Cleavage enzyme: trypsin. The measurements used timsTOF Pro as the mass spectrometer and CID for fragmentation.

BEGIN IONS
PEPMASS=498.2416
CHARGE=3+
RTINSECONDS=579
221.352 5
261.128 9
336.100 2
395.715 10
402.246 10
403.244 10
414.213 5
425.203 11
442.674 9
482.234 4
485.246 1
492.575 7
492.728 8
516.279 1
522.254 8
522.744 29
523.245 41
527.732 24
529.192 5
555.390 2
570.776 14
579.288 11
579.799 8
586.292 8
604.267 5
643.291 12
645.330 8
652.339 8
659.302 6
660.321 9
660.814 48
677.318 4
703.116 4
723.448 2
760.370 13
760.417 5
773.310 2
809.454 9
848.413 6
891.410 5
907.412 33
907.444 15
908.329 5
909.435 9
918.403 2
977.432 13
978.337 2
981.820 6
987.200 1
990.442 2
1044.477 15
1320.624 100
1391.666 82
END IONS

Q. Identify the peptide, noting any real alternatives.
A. TAYLHFN[Deamidated]ENVQR [probable, 95%]

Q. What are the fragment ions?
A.
  1320.624 y_10
  1391.666 y_11
  660.814 y_10^2+
  907.412 y_7
  522.744 y_8^2+
  1044.477 y_8
  570.776 y_9-NH3^2+
  760.370 y_6
  977.432 b_8
  579.288 y_9^2+
  402.246 y_3
  645.330 y_5
  586.292 b_5
  492.575 prec-NH3^3+
  414.213 int(YLH)
  485.246 int(AYLH)
  516.279 y_4

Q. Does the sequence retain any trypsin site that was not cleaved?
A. No, none.

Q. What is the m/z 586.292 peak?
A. Peak at m/z 586.292, assigned b_5: the first 5 residues (TAYLH), charge 1+.

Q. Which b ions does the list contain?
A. b5 and b8.